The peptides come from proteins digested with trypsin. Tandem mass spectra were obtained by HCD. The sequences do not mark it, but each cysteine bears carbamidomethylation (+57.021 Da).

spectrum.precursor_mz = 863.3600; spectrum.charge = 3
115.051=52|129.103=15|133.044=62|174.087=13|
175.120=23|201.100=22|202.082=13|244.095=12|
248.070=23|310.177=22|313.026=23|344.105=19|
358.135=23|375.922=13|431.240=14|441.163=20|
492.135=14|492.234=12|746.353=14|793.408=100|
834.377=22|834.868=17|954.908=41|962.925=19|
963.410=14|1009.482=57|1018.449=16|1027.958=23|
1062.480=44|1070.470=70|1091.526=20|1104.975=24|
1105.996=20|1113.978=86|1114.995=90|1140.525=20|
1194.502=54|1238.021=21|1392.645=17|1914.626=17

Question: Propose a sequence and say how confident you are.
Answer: [+43.0058]-ASCSSQQEFQDHMSEPQHQQR, confident, 99%

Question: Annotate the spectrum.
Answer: 793.41 [y6] | 1113.98 [y18²⁺] | 1070.47 [y17²⁺] | 133.04 [C(cam) immonium] | 1009.48 [y8] | 115.05 [b1] | 1104.98 [y18-H2O²⁺] | 248.07 [internal-SC] | 175.12 [y1] | 834.38 [y13²⁺] | 1140.53 [y9] | 962.93 [y15²⁺] | 344.11 [b3-H2O] | 1018.45 [y16-NH3²⁺] | 431.24 [y3] | 174.09 [a2] | 202.08 [b2] | 244.10 [internal-QD]

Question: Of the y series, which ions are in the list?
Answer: y1, y3, y6, y8, y9, y13, y15, y17 and y18.

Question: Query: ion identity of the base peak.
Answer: The peak at m/z 793.408 is the ion y6, which here means the last 6 residues (PQHQQR), charge 1+.

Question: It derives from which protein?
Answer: Cip1-interacting zinc finger protein (CIZ1, Q9ULV3), residues 600 to 620.